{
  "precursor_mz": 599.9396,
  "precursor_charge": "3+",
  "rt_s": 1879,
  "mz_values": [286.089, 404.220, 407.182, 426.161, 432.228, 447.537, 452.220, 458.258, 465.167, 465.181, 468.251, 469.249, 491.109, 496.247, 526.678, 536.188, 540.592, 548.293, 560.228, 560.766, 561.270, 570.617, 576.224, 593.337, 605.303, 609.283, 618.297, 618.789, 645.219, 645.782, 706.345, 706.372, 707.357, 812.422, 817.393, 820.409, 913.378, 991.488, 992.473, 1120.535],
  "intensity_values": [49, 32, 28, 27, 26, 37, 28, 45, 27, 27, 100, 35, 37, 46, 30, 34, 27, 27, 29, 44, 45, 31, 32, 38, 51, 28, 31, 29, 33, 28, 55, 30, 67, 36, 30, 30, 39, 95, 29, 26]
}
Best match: VWDYNEGEVTHVGVGH
ID confidence: 0.90
Lower-ranked matches: none found
Modified residues: none | Formula: C80H112N22O26 | Calculated mass: 1796.8118 Da | Error: -8.2 ppm | Explained intensity: 32% | Bonds covered: 5 of 15 | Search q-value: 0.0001 | Precursor neutral mass: 1796.797 Da | Stretches of unproven order: V1-N5, G7-V9, V12-H16
Labelled peaks:
mz,ion
468.251,y5
605.303,y6
706.345,y7
991.488,y10
496.247,y10(2+)
1120.535,y11
560.766,y11(2+)
609.283,y12-NH3(2+)
561.270,y11(2+)+i

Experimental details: Conditions of this sample: organism: Macaca fascicularis; material: sperm. Cleaved with trypsin. Run on timsTOF Pro.